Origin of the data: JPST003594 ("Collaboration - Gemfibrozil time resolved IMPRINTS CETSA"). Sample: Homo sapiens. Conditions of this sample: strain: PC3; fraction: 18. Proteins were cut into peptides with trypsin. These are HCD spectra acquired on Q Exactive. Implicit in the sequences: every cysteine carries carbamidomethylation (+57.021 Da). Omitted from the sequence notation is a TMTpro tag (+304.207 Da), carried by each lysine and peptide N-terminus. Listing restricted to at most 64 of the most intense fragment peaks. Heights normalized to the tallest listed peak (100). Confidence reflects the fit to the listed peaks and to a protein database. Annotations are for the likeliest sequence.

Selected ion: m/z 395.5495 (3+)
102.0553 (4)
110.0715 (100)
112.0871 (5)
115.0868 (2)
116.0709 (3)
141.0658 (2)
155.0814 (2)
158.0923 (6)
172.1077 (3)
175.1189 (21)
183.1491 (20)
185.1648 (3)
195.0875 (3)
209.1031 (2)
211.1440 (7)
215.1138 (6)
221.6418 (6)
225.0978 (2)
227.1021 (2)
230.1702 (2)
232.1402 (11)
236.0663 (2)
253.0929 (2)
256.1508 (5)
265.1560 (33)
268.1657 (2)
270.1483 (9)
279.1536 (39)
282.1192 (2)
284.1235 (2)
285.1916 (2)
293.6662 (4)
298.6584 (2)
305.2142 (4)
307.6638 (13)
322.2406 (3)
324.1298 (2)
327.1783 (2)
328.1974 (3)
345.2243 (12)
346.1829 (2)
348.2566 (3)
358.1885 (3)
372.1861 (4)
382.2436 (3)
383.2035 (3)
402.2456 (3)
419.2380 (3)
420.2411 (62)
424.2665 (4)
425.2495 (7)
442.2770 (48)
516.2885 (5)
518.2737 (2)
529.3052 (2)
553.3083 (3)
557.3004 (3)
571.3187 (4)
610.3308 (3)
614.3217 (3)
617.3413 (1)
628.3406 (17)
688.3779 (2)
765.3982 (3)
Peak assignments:
y1 +R	175.1189
y2 +G	232.1402
y3 +I	345.2243
y4 +P	442.2770
y4(2+)	221.6418
y5 +E	571.3187
y6 +G	628.3406
y7 +H	765.3982
y7(2+)	383.2035
b1 +D	420.2411
b2 +H	557.3004
b2(2+)	279.1536
b3 +G	614.3217
b3(2+)	307.6638
b4(2+) +E	372.1861
y1-NH3	158.0923
y2-NH3	215.1138
y3-NH3	328.1974
y4-H2O	424.2665
y4-NH3	425.2495
y5-H2O	553.3083
y6-H2O	610.3308
b2-H2O(2+)	270.1483
b3-H2O(2+)	298.6584
a2	529.3052
internal PI-CO	183.1491
internal HG	195.0875
internal PI	211.1440
internal EP	227.1021
internal PIG	268.1657
internal GEP	284.1235
internal HGE	324.1298
immonium E	102.0553
immonium H	110.0715
immonium R-NH3	112.0871
tag ion	305.2142
Peptide: DHGEPIGR
Confidence in the match: very high, 99%
Molecular formula: C44[13C]7H82N14[15N]2O16 | Precursor mass error: -0.3 ppm | Backbone bonds with an ion: 7 of 7 | Specificity: one end was not made by the enzyme | Order not shown by the fragments: none